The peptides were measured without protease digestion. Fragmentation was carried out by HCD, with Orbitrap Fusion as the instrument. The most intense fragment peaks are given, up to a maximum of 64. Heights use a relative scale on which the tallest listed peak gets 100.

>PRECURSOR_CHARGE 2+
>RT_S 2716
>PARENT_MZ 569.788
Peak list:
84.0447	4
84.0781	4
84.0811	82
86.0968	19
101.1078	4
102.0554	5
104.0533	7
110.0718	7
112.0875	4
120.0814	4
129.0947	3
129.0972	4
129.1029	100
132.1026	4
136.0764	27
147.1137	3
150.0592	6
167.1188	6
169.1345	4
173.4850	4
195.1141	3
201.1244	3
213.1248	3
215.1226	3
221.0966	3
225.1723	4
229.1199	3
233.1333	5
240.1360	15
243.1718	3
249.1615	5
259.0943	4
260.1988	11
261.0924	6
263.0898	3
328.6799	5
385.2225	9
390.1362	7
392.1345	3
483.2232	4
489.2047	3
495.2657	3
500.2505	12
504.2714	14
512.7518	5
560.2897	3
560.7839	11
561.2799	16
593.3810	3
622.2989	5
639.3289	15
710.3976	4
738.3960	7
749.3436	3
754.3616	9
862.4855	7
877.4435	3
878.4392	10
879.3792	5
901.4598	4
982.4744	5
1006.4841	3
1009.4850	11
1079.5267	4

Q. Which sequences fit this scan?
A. {"RLDDRVYAM": "99%"}

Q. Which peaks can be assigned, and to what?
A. Imm-L/I = 86.0968 | Imm-M = 104.0533 | Imm-R-17 = 112.0875 | Imm-Y = 136.0764 | y1 = 150.0592 | y2 = 221.0966 | b5(2+) = 328.6799 | b3 = 385.2225 | b8(2+) = 495.2657 | b4 = 500.2505 | precursor-18(2+) = 560.7839 | precursor-17(2+) = 561.2799 | y5 = 639.3289 | b6-17 = 738.3960 | y6 = 754.3616 | b7-17 = 901.4598 | y8 = 982.4744

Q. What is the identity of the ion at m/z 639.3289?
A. m/z 639.3289 corresponds to y5, i.e. the last 5 residues (RVYAM), charge 1+.

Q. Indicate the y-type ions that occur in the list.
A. y1, y2, y5, y6 and y8.